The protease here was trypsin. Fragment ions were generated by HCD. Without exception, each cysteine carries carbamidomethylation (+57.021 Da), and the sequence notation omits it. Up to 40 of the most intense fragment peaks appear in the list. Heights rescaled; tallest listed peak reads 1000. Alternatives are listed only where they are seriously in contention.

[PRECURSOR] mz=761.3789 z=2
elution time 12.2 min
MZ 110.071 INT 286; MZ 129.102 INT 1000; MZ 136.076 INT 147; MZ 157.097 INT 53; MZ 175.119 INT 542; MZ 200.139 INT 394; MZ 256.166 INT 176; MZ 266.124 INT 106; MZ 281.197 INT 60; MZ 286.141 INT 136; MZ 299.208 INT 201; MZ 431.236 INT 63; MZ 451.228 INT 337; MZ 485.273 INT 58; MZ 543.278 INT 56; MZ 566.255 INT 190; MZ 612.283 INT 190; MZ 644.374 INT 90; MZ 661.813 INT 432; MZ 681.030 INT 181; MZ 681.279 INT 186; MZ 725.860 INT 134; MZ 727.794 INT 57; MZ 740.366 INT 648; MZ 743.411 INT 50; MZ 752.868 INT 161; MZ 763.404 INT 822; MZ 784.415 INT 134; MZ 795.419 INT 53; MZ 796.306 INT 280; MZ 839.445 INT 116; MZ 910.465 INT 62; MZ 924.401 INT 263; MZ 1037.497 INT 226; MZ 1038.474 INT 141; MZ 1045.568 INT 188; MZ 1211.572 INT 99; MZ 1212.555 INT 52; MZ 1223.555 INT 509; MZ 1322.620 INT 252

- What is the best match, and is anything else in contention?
  AKVGELKDDDFER
Assignment confidence: 99%
Alternatives: none in contention

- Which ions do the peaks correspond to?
  129.102,int(VG-CO)
175.119,y1
1223.555,y10
661.813,y11++
200.139,b2
451.228,y3
796.306,y6
924.401,y7
1322.620,y11
1037.497,y8
299.208,b3
566.255,y4
612.283,y10++
681.279,y5
752.868,p-NH3++
286.141,int(VGE)
725.860,y12++
281.197,b3-H2O
485.273,b5
157.097,int(VG)

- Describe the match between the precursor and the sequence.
  With a calculated m/z of 761.3808, the error comes to -2.5 ppm.

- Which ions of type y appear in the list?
  y1, y3, y4, y5, y6, y7, y8, y10, y11 and y12.